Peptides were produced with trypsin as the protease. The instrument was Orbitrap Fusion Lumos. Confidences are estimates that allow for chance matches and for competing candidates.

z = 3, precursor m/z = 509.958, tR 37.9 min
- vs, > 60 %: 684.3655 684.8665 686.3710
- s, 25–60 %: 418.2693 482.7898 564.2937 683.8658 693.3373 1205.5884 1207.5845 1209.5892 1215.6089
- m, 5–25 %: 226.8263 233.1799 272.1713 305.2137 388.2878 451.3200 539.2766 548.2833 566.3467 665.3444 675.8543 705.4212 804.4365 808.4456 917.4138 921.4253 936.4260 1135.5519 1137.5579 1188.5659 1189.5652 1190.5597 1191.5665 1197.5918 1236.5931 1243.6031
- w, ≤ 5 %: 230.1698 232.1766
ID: (tmtpro)-GSDELRDK(tmtpro)
Conf.: firm
Modifications: a TMTpro tag on the N-terminus and a TMTpro tag on K8
Chemical formula: C52[13C]14H112N14[15N]4O22
Calculated mass: 1526.8550 Da
Matched intensity: 23%
Precursor neutral mass: 1526.852 Da
Order not fixed by the main ion series: G1-D3, L5-R6
Fragment matches: 418.2693 = y4^2+, 564.2937 = b3, 693.3373 = b4, 482.7898 = y5^2+, 566.3467 = y2, 451.3200 = y1, 305.2137 = cleaved tag, 705.4212 = y3-17, 539.2766 = b7^2+, 665.3444 = a4